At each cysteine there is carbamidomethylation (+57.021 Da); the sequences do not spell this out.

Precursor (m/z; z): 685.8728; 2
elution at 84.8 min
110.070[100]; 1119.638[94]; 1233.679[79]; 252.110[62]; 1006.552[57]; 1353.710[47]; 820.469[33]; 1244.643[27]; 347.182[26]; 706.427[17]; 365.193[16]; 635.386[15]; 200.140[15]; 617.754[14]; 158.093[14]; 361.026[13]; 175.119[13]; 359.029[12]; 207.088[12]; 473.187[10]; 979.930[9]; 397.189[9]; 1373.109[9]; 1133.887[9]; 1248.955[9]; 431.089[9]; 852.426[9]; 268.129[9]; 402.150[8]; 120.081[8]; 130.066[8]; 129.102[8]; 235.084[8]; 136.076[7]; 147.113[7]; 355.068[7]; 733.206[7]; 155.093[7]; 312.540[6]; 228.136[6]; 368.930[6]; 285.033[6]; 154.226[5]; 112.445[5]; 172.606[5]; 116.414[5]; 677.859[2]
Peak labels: 110.070 = immonium H; 1119.638 = y9+; 1233.679 = y10+; 252.110 = b2+; 1006.552 = y8+; 820.469 = y7+; 347.182 = b3-H2O+; 706.427 = y6+; 365.193 = b3+; 635.386 = y5+; 200.140 = int NL-CO; 158.093 = y1-NH3+; 175.119 = y1+; 120.081 = immonium F; 235.084 = b2-NH3+; 228.136 = int NL
Top hit: HNLWNASLFLR
Confidence: high
Modifications: none
Formula: C64H95N19O15
Matched intensity: 65%
Backbone bonds with an ion: 7 of 10
Source protein: Phospholipase A2 (LOC724436, A0A7M7LKE8)
Taxon: Apis mellifera
Neutral mass: 1369.731 Da

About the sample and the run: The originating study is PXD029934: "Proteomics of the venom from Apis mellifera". Organism of origin: Apis mellifera. Sample conditions: material: crude venom. Peptides were generated by digestion with trypsin. The instrument in this experiment was Q Exactive HF-X.